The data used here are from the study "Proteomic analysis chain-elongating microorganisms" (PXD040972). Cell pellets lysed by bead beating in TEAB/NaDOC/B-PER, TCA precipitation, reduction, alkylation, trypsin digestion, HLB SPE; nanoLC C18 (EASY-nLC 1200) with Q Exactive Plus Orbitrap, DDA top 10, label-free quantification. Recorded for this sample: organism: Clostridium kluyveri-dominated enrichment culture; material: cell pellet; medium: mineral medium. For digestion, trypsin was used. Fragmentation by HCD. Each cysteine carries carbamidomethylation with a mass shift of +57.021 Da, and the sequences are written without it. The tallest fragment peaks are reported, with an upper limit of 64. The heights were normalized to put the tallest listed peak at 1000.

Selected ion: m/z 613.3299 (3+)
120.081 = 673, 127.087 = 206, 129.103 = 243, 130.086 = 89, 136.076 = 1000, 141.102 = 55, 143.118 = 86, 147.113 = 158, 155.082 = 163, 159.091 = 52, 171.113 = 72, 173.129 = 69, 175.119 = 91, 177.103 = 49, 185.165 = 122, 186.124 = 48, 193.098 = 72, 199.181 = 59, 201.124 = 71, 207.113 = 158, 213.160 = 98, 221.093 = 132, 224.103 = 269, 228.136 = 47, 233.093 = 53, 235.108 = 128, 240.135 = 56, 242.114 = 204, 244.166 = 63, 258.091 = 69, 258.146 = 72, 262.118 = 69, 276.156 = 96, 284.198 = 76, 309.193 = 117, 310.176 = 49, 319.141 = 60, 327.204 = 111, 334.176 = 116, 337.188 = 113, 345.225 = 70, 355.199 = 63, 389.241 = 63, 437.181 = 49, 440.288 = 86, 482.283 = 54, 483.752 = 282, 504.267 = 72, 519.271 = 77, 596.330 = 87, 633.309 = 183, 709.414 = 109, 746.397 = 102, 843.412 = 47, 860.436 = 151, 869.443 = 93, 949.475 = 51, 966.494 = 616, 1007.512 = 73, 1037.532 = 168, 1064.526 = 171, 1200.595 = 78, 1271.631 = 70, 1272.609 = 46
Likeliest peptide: GPSLIVAYAPCINHGLR
Conf.: near certain, 99%
Chemical formula: C82H132N24O22S
Calculated mass: 1836.9669 Da
Precursor error: +0.5 ppm
Matched intensity: 61%
Backbone bonds with an ion: 13 of 16
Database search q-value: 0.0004
Measured neutral mass: 1836.968 Da
Stretches of unproven order: G1-P2, I5-V6, G15-L16
Fragment matches: 136.076 -> imm. Y | 966.494 -> y8 | 483.752 -> y8++ | 224.103 -> b3-H2O | 127.087 -> a2 | 242.114 -> b3 | 1037.532 -> y9 | 155.082 -> b2 | 207.113 -> int AY-CO | 235.108 -> int AY | 185.165 -> int IV-CO | 334.176 -> int VAY | 337.188 -> b4-H2O | 327.204 -> a4 | 709.414 -> y6 | 213.160 -> int IV | 869.443 -> y7 | 175.119 -> y1 | 596.330 -> y5 | 143.118 -> int VA-CO | 1200.595 -> y10 | 519.271 -> y9++ | 284.198 -> int IVA | 171.113 -> int VA | 201.124 -> int SL | 345.225 -> y3 | 1271.631 -> y11 | 258.091 -> int PC | 173.129 -> int SL-CO | 355.199 -> b4 | 482.283 -> y4 | 949.475 -> y8-NH3 | 228.136 -> int IN